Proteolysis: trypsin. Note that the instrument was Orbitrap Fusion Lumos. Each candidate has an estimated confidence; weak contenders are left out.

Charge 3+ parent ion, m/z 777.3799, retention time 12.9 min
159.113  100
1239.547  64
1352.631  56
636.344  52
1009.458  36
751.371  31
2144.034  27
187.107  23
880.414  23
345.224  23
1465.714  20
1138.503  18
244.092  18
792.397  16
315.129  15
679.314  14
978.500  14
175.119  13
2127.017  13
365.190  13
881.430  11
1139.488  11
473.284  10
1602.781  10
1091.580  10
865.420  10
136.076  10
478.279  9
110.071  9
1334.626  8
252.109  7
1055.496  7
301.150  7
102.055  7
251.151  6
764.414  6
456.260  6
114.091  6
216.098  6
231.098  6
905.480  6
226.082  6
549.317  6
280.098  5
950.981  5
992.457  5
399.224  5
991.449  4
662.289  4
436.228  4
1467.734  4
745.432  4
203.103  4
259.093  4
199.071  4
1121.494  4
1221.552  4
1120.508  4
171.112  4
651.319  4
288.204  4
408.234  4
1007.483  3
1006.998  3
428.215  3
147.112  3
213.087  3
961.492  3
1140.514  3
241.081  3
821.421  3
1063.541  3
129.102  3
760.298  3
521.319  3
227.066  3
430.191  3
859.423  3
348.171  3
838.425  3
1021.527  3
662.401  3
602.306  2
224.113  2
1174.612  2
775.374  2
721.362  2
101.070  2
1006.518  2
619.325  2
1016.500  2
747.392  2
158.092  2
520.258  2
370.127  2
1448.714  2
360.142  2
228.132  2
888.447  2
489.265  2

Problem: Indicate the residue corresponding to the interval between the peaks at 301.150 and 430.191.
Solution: Between the peaks lies a gap of 129.041, matching glutamate (E), for which the residue mass is 129.043.

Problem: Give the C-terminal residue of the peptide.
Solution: Residue: arginine (R).

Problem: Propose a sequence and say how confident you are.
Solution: SVNEALNHLLTEEEDYQGLR (confidence 0.99)

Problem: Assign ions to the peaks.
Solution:
- y1, 175.119
- y2, 288.204
- y3, 345.224
- y4, 473.284
- y5, 636.344
- y6, 751.371
- y7, 880.414
- y8, 1009.458
- y9, 1138.503
- y10, 1239.547
- y11, 1352.631
- y12, 1465.714
- y13, 1602.781
- y16++, 950.981
- y18, 2144.034
- b2, 187.107
- b3, 301.150
- b4, 430.191
- b8, 865.420
- b9, 978.500
- b10, 1091.580
- y1-NH3, 158.092
- y4-NH3, 456.260
- y5-NH3, 619.325
- y8-H2O, 991.449
- y10-H2O, 1221.552
- y11-H2O, 1334.626
- y18-NH3, 2127.017
- b11-H2O, 1174.612
- a2, 159.113
- internal GL, 171.112
- internal TE-CO, 203.103
- internal TE-H2O, 213.087
- internal NE-CO, 216.098
- internal NH-CO, 224.113
- internal NE-H2O, 226.082
- internal LN, 228.132
- internal TE, 231.098
- internal EE-H2O, 241.081
- internal NE, 244.092
- internal HL, 251.151
- internal NH, 252.109
- internal EE, 259.093
- internal NEA, 315.129
- internal TEE, 360.142
- internal LNH, 365.190
- internal NEAL, 428.215
- internal ALNH, 436.228
- internal LNHL, 478.279
- imm Q, 101.070
- imm E, 102.055
- imm H, 110.071
- imm Y, 136.076
- y8-H2O isotope, 992.457

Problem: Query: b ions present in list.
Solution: b2, b3, b4, b8, b9 and b10.

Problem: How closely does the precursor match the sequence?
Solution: The m/z calculates to 777.3801, so the error is -0.3 ppm.

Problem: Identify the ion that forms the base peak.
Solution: The peak at m/z 159.113 is a2: the first 2 residues (SV), charge 1+, minus CO.

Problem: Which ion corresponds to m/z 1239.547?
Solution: m/z 1239.547 is identified as y10, representing the last 10 residues (TEEEDYQGLR), charge 1+.